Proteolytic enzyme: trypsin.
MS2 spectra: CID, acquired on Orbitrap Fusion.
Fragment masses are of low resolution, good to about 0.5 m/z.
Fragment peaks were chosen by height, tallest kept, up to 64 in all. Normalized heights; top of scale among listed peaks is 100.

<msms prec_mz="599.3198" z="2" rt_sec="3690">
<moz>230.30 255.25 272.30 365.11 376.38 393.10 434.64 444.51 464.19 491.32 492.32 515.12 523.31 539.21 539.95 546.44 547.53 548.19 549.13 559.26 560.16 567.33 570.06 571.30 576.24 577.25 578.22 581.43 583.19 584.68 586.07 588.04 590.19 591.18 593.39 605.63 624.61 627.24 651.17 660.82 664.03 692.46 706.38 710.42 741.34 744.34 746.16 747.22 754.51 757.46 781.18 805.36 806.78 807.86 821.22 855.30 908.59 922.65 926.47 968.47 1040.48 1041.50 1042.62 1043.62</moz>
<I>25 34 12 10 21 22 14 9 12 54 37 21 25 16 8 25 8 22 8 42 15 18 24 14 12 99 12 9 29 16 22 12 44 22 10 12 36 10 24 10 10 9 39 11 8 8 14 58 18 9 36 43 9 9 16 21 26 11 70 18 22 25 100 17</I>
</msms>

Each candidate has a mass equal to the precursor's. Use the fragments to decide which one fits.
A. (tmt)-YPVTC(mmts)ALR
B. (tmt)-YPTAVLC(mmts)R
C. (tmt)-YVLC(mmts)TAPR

C

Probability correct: 0.99
Annotated peaks: 272.30 is y2, 593.39 is y5, 706.38 is y6, 805.36 is y7, 393.10 is b1, 754.51 is b4, 926.47 is b6, 576.24 is y5-NH3, 577.25 is a3, 590.19 is parent-H2O²⁺